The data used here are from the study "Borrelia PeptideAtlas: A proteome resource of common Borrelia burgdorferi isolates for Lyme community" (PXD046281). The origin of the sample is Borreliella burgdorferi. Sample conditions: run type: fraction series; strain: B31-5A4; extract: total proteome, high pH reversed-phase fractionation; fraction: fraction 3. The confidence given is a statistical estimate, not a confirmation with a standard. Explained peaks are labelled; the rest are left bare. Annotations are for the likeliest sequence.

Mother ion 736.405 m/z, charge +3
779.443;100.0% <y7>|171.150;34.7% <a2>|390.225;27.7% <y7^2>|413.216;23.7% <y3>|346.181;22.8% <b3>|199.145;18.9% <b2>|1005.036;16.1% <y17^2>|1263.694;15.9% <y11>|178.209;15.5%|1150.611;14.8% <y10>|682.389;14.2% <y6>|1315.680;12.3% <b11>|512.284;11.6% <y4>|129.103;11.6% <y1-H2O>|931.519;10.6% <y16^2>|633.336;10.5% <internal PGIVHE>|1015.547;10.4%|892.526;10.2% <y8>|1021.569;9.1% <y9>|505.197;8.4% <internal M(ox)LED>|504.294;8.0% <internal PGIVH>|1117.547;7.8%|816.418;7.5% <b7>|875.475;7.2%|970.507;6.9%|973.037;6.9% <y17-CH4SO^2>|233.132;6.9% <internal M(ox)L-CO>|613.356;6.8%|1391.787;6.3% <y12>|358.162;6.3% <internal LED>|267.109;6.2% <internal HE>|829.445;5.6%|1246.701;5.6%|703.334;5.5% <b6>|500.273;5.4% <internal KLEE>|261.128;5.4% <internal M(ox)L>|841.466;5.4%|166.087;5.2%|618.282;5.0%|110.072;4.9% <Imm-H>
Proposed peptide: VVM(ox)LEDIKLEEIPGIVHEK
Probability: 99%
PTMs: oxidation on M3
Calculated mass: 2206.1919 Da
Backbone bonds with an ion: 12 of 18